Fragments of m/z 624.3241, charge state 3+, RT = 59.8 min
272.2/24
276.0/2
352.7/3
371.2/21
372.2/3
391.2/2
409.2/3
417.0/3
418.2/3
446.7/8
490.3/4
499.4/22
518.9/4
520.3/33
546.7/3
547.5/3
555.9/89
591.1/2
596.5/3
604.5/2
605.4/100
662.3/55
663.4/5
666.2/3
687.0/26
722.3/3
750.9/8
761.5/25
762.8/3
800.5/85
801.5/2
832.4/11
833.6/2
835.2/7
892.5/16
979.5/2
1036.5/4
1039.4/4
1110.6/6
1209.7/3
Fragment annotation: y2 at 272.2, y3 at 371.2, y4 at 499.4, y5 at 662.3, y6 at 761.5, y7 at 832.4, y8 at 979.5, y8(2+) at 490.3, y9 at 1036.5, y9(2+) at 518.9, b4 at 722.3, b6 at 892.5, b7 at 1039.4, b7(2+) at 520.3, b8 at 1110.6, b8(2+) at 555.9, b9 at 1209.7, b9(2+) at 605.4, b10(2+) at 687.0, b11(2+) at 750.9, b12(2+) at 800.5, b8-H2O(2+) at 546.7, y3+i at 372.2, y5+i at 663.4, y7+i at 833.6
Sequence: [TMT6plex]-DM[Oxidation]ETIGFAVYQVPR
Posterior probability: 0.99
Molecular formula: C81[13C]4H132N19[15N]O25S
Calculated mass: 1869.9498 Da
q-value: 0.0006
Source protein: Calpain-1 catalytic subunit (Capn1, O35350)
Neutral mass: 1869.950 Da
Order not shown by the fragments: D1-T4, P13-R14

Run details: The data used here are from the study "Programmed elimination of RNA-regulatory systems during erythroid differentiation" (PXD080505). The study covers Homo sapiens and Mus musculus. The study asks how the CTLH (GID) ubiquitin ligase complex, directed by YPEL5, eliminates RNA-regulatory proteins during late erythropoiesis. These runs are the 12 basic reversed-phase fractions of one TMT-multiplexed proteomics experiment on sorted blood reticulocytes, apparently comparing mice deficient in UBE2H or MAEA (CTLH pathway components) with controls. Sorted reticulocytes lysed in urea, reduced/alkylated, chloroform-methanol precipitated, Trypsin/LysC digested, TMT labeled, pooled, basic pH reversed-phase fractionated (12 fractions), nanoLC on Accucore C18, Orbitrap Lumos/Ascend with FAIMS in SPS-MS3 mode. Recorded for this sample: material: sorted blood reticulocytes; method: TMT multiplexed, SPS-MS3 with FAIMS; fraction: BPRP fraction 08. Proteins were proteolysed with trypsin. The method of fragmentation was CID. Fragment masses are of low resolution, good to about 0.5 m/z.